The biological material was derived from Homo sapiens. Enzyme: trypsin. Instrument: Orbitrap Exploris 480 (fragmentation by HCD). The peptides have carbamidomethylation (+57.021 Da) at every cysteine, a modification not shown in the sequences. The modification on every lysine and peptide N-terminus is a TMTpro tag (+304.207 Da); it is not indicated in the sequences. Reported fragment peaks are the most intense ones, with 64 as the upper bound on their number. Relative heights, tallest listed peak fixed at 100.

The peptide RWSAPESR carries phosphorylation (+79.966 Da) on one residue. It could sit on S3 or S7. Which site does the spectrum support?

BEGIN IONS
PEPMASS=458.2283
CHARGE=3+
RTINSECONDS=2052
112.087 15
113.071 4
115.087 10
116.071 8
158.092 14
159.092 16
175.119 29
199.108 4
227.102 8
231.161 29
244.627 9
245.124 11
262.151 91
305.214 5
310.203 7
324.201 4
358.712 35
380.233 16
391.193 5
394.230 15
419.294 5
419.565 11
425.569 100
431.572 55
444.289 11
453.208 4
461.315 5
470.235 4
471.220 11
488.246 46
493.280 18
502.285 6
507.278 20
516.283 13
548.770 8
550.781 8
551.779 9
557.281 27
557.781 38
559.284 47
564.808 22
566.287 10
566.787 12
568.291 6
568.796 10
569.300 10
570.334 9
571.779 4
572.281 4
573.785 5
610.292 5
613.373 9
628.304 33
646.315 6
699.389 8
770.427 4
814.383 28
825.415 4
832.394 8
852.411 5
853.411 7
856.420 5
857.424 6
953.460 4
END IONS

Site: S3. Peptide: RWS[+79.9663]APESR. Fits S3, not S7: y2 at 262.151, y4 at 488.246 and y5 at 559.284.

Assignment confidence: high
Interpreted peaks:
112.087  imm R-NH3
158.092  y1-NH3
159.092  imm W
175.119  y1
199.108  int. PE-CO
227.102  int. PE
231.161  b1++
244.627  y4++
245.124  y2-NH3
262.151  y2
305.214  whole tag
324.201  b2++
358.712  b3-H3PO4++
391.193  y3
394.230  b4-H3PO4++
425.569  prec-H3PO4+++
461.315  b1
470.235  y4-H2O
471.220  y4-NH3
488.246  y4
507.278  b6-H3PO4++
559.284  y5
628.304  y6-H3PO4